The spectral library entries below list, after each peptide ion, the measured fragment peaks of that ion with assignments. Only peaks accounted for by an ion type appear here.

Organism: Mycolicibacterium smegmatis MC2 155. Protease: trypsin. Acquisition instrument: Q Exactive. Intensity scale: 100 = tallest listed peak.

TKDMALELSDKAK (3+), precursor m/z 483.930
102.056 25 immonium E
129.103 100 y1-18
130.087 9 y1-17
147.114 15 y1
200.140 5 y2-18
218.152 11 y2
230.152 7 b2
313.153 5 internal-SDK-18
315.168 4 internal-DKA
318.113 17 internal-DMA
331.165 5 internal-SDK
345.179 7 b3
346.247 13 y3
402.201 12 internal-SDKA
461.276 7 y4
547.258 13 b5
548.310 32 y5
660.343 7 b6
661.396 17 y6
772.426 6 y7-18
789.391 6 b7
790.437 12 y7
903.522 4 y8
P(correct): 99%

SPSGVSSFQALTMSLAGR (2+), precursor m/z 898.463
157.098 45 a2
175.120 48 y1
185.093 39 b2
224.104 17 internal-PSG-18
242.115 19 internal-PSG
242.151 34 internal-LAG
254.115 31 b3-18
272.162 72 internal-SLA
303.179 15 y3
311.137 37 b4-18
313.188 45 internal-QAL
329.148 42 b4
341.184 18 internal-PSGV
400.222 53 a5
410.207 15 b5-18
428.217 28 b5
503.297 20 y5
634.337 24 y6
735.386 47 y7
848.473 38 y8
919.508 60 y9
1047.569 49 y10
1194.635 35 y11
1281.668 46 y12
1368.704 100 y13
1524.800 15 y15
P(correct): 99%